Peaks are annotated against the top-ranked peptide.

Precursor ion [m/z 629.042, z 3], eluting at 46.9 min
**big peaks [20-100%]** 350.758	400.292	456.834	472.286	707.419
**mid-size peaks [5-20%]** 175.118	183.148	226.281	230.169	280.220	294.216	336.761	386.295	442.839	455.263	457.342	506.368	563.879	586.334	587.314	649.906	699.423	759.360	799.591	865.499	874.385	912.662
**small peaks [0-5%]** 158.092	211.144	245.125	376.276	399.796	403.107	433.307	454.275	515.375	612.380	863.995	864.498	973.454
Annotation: {"175.118": "y1+ +R", "472.286": "y4+ +PLS", "587.314": "y5+ +D", "759.360": "y7+ +GD", "874.385": "y8+ +N(+0.98)", "973.454": "y9+ +V", "294.216": "b1++ +(+229.16)-K(+229.16)", "350.758": "b2++ +L", "400.292": "b3++ +V", "912.662": "b4+ +I", "456.834": "b4++", "506.368": "b5++ +V", "563.879": "b6++ +N(+0.98)", "649.906": "b8++ +GD", "707.419": "b9++ +D", "158.092": "y1-NH3+", "245.125": "y2-NH3+", "454.275": "y4-H2O+", "455.263": "y4-NH3+", "183.148": "int(PL-CO)", "211.144": "int(PL)", "403.107": "int(N(+0.98)GDD)", "230.169": "cleaved tag"}
Likeliest peptide: (+229.16)-K(+229.16)LVIVN(+0.98)GDDPLSR, probability 99%
Mods: a TMT 6/10/11-plex tag on the N-terminus, a TMT 6/10/11-plex tag on K1 and deamidation on N6 | Formula: C78[13C]8H147N19[15N]2O25 | Matched intensity: 75% | Cleavages seen: 9 of 12 | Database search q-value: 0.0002 | Protein match: DNA-directed RNA polymerase II subunit RPB1 (POLR2A, P24928) | Organism: Homo sapiens | Measured neutral mass: 1884.104 Da

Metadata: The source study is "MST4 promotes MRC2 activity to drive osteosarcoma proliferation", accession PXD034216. The sample is from Homo sapiens. Sample details: strain: SaOS-2; material: osteosarcoma cells; tmt mix: MST4 overexpression and empty vector control, three replicates each. Digestion of the proteins employed trypsin. For these measurements the instrument was Orbitrap Fusion and fragmentation was done by HCD.